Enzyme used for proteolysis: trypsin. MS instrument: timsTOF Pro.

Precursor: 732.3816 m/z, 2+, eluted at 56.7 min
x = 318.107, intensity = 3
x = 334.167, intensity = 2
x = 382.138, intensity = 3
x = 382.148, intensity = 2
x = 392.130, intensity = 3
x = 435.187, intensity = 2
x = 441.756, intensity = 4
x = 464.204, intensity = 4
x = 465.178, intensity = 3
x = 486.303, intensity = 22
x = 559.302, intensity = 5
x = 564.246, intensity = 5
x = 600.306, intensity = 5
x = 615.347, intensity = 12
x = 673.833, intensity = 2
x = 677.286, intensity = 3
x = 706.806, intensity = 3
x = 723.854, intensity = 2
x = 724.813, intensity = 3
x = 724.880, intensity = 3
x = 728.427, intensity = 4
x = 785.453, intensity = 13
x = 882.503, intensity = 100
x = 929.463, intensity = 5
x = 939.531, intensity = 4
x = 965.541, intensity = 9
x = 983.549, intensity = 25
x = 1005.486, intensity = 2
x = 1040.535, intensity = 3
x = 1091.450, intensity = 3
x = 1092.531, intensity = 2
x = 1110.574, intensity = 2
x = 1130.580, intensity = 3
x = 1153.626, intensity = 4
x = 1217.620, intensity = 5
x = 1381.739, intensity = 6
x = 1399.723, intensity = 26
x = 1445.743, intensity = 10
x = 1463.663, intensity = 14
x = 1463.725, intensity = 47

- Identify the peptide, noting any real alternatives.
  VFSM[Oxidation]TPGLEPLTR [high, 99%]

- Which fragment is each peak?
  486.30: y4
615.35: y5
728.43: y6
785.45: y7
882.50: y8
441.76: y8++
983.55: y9
1130.58: y10
1217.62: y11
965.54: y9-H2O
1153.63: y11-CH4SO
600.31: y11-H2O++
673.83: y12-H2O++
564.25: b5-H2O

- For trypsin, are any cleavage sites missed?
  No missed cleavages.

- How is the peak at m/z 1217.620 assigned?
  m/z 1217.620 is y11: the last 11 residues (SMTPGLEPLTR), charge 1+.

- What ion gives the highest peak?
  The identity of the m/z 882.503 peak is y8: the last 8 residues (PGLEPLTR), charge 1+.